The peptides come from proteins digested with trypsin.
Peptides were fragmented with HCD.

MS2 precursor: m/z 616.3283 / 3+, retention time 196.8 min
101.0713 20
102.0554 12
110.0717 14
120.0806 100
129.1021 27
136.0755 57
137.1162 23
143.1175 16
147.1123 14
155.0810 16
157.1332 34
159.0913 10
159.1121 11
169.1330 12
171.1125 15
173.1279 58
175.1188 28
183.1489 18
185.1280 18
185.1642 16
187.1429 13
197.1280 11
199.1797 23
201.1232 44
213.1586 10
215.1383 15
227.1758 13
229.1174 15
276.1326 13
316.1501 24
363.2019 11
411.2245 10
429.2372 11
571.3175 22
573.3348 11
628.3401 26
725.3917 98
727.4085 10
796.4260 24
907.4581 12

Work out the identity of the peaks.
mz,ion
175.1188,y1 +R
571.3175,y5
628.3401,y6 +G
725.3917,y7 +P
363.2019,y7^2
796.4260,y8 +A
201.1232,b2 +SL
316.1501,b3 +D
429.2372,b4 +L
907.4581,y9-NH3
411.2245,b4-H2O
173.1279,a2
143.1175,int(LG-CO)
155.0810,int(PG)
171.1125,int(LG)
199.1797,int(LL-CO)
227.1758,int(LL)
229.1174,int(LD)
276.1326,int(FQ)
101.0713,immonium Q
102.0554,immonium E
120.0806,immonium F
136.0755,immonium Y

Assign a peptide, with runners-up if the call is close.
#1 SLDLLYAFQAPGPLGER 99%

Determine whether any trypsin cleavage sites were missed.
None.

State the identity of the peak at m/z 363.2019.
m/z 363.2019 is labelled y7^2, which refers to the last 7 residues (PGPLGER), charge 2+.

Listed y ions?
y1, y5, y6, y7 and y8.

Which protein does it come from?
RING finger protein 39 (RNF39, Q9H2S5), residues 383 to 399.